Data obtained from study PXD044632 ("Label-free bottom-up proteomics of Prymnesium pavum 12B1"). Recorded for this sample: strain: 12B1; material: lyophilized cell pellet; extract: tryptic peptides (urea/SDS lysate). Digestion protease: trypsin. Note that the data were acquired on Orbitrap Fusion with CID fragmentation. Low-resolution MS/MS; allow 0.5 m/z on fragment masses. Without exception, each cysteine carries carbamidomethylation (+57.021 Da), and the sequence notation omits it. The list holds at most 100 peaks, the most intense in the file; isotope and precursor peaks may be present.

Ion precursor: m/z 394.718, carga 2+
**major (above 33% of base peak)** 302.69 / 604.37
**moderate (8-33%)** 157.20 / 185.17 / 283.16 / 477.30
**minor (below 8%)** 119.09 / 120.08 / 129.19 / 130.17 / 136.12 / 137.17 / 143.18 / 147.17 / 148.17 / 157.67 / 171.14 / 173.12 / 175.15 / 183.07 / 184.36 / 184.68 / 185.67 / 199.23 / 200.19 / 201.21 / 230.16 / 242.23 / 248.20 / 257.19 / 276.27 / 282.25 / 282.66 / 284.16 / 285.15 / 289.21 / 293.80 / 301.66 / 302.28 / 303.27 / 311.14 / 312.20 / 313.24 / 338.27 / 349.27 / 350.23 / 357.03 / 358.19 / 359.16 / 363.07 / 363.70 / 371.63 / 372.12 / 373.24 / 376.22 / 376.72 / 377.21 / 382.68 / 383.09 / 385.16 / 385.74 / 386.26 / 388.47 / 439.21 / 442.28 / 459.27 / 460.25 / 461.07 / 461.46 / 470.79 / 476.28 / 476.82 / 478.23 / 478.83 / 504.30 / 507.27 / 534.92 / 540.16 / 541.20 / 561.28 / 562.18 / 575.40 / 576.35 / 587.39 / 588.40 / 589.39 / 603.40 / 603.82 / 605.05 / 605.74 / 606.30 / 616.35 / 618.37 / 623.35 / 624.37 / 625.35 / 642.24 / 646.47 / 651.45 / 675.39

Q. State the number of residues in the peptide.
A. The peptide has 7 residues.

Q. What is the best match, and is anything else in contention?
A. LAPMQTK (good)

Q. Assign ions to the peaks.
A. 604.37 [y5]; 302.69 [y5^2+]; 185.17 [b2]; 624.37 [b6-H2O]; 157.20 [a2]; 385.74 [p-H2O^2+]

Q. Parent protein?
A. 60S ribosomal protein L6 (AB1Y20_004774, A0AB34IYI1), residues 163 to 169.

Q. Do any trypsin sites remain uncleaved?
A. There are none.